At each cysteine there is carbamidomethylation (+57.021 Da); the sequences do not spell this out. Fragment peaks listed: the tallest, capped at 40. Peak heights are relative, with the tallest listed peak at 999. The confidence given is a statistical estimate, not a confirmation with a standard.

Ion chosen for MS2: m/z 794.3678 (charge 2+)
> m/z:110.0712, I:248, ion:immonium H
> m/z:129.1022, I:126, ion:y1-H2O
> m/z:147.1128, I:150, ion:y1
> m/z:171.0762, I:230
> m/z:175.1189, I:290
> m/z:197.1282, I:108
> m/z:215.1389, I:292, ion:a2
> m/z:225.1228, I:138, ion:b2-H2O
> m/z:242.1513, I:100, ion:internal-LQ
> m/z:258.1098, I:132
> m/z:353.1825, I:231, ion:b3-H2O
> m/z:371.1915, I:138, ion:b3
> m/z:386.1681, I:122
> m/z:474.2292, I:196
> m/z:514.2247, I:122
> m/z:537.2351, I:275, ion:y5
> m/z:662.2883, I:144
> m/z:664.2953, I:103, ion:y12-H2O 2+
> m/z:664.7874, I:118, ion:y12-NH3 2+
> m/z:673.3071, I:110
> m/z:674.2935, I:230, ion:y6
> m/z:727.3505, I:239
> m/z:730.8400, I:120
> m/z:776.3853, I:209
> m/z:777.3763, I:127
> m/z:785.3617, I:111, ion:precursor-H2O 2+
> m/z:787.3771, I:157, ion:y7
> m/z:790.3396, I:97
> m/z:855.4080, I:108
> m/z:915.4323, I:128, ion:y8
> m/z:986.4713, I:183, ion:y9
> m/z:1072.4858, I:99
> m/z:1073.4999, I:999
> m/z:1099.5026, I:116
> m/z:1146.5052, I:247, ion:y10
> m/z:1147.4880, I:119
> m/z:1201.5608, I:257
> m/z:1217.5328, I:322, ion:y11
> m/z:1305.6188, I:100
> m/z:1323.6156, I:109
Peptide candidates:
- ELQACAQLHGN(+0.98)SMK	0.85
- other	0.15
Molecular formula: C64H106N20O23S2
Explained intensity: 44%
Protein's organism: Bos taurus
Stretches of unproven order: E1-Q3, G10-M13

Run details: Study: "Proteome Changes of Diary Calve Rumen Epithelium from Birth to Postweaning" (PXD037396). The sample material stems from Bos taurus. Conditions of this sample: strain: Holstein; material: rumen epithelium. The protein sample was treated with trypsin for digestion. Acquisition: HCD on Q Exactive HF.